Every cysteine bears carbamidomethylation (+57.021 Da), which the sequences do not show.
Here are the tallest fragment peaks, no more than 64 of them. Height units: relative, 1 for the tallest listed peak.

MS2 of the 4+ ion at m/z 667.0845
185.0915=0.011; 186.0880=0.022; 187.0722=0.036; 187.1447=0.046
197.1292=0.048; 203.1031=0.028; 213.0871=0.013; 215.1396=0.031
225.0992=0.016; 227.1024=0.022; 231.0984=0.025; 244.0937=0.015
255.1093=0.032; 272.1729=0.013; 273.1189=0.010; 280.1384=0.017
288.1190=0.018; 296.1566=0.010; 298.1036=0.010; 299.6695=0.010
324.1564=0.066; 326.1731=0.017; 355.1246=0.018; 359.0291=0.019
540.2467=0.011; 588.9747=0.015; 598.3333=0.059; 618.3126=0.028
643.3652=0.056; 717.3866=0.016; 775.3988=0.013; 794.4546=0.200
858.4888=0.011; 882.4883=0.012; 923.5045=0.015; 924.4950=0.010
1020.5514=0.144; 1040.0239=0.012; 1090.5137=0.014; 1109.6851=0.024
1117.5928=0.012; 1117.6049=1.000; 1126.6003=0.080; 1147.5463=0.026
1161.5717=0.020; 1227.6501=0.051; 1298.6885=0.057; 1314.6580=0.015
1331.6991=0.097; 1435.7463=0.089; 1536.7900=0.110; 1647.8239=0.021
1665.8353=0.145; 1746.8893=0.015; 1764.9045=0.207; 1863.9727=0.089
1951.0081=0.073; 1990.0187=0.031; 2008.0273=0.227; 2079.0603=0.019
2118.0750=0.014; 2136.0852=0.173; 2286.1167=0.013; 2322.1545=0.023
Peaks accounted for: {"y2+ +PR": 272.1729, "y6+": 643.3652, "y11+": 1126.6003, "y12+ +T": 1227.6501, "y13+ +A": 1298.6885, "y14+ +H": 1435.7463, "y15+ +T": 1536.7900, "y16+ +E": 1665.8353, "y17+ +V": 1764.9045, "y17+++": 588.9747, "y18+ +V": 1863.9727, "y19+ +S": 1951.0081, "y20+ +G": 2008.0273, "y21+ +A": 2079.0603, "y22+ +G": 2136.0852, "y24+ +GE": 2322.1545, "y24++": 1161.5717, "b2+ +IT": 215.1396, "y16-H2O+": 1647.8239, "y17-H2O+": 1746.8893, "y20-H2O+": 1990.0187, "y22-H2O+": 2118.0750, "b2-H2O+": 197.1292, "b3-H2O+": 326.1731, "a2+": 187.1447, "internal GAG": 186.0880, "internal EG": 187.0722, "internal TE-CO": 203.1031, "internal TE-H2O": 213.0871, "internal TE": 231.0984, "internal GEG": 244.0937, "internal GAGS": 273.1189, "internal TEG": 288.1190}
Leading candidate: ITEGEGAGSVVETHATPLGTDASGRPR [0.99]
Mods: none
Molecular formula: C110H181N35O42
Precursor error: -0.5 ppm
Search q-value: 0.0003
Source protein: 15-cis-phytoene synthase (crtB1, A0ABY3YS09)
Order not shown by the fragments: I1-T2, G4-E5, P17-D21, A22-R25, P26-R27

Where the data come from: Sample organism: Streptomyces rimosus subsp. rimosus. The sample: material: cells. Digestion was done with trypsin. The mass spectrometer used for acquisition was Q Exactive HF. Fragment m/z values are singly charged equivalents where a charge could be assigned, and as recorded otherwise.